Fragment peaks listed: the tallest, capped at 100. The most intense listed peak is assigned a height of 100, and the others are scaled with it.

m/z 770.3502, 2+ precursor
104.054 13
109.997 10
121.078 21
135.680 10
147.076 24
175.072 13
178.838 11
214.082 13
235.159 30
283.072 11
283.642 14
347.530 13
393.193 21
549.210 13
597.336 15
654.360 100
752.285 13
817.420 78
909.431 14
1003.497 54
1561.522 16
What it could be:
#1 SSSGSMWYGPDRPL - strong
Mods: none
Molecular formula: C67H98N18O22S
Mass error: +2.3 ppm
Bonds covered: 5 of 13
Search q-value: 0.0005
Source protein: Chlorophyll a-b binding protein, chloroplastic (LOC112296073, A0A2K1IZ77)
Residues: 84-97
Protein's organism: Physcomitrium patens
Order not fixed by the main ion series: S3-M6, P10-L14
Fragment ions:
654.360 → y6
817.420 → y7
1003.497 → y8
147.076 → a2
597.336 → y5
104.054 → imm M
175.072 → b2

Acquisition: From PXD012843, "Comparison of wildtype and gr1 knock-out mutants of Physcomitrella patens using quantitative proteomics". Origin (species): Physcomitrium patens. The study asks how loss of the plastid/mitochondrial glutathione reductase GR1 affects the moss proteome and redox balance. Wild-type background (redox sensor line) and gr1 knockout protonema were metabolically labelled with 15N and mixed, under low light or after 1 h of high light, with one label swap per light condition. 15N metabolic labelling of protonema, mill homogenisation, SDS extraction, FASP tryptic digestion; nanoLC C18 50 cm gradient on Q Exactive Plus, positive mode, top-12 HCD data-dependent acquisition. Experimental condition: material: protonema; treatment: high light; time: 1 h; mixed genotypes: wild type background (plastid roGFP2 sensor line) and gr1 knockout. The sample was digested using trypsin. Precursors were fragmented using HCD.